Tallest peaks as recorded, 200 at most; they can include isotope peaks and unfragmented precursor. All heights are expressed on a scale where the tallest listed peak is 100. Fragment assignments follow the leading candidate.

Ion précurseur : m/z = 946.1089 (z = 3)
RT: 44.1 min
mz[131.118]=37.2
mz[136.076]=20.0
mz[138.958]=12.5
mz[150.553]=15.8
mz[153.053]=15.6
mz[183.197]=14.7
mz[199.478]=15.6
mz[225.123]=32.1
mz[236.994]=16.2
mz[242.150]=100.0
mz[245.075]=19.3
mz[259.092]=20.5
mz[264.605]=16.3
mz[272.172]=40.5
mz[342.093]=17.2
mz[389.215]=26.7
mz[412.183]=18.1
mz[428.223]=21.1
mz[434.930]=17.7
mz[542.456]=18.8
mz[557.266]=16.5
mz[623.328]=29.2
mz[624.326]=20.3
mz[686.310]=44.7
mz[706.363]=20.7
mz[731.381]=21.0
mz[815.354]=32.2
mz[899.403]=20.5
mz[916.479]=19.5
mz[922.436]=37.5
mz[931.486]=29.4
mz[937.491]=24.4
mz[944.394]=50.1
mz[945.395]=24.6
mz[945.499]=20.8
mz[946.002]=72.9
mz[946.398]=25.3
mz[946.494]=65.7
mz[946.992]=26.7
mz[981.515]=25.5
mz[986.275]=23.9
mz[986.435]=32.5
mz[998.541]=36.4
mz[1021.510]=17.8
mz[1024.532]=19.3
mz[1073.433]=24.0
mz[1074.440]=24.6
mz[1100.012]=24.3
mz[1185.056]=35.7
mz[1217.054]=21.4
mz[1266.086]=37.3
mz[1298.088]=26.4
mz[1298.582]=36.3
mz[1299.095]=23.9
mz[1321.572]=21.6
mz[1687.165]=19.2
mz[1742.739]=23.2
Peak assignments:
imm. Y: 136.08
b2-NH3: 225.12
b2: 242.15
y4: 389.22
y6: 623.33
y6 13C: 624.33
y7-CH4SO: 706.36
y8: 899.40
y9-CH4SO: 922.44
y9: 986.44
y10-CH4SO: 1021.51
y22-CH4SO 2+: 1266.09
y22 2+: 1298.09
y22 2+ 13C: 1298.58
Plausible peptides:
* LQYGC[Carbamidomethyl]TWVNTHFMLVSEM[Oxidation]PHGGQK (60%)
Neutral mass: 2835.305 Da

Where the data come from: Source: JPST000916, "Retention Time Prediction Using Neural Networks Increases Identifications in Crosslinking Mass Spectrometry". Taxon: Escherichia coli. Sample details: material: Fanconi anaemia monoubiquitin ligase complex; extract: SCX fractionation; fraction: SCX 17. Peptides were generated by digestion with trypsin. The mass spectrometer was Q Exactive.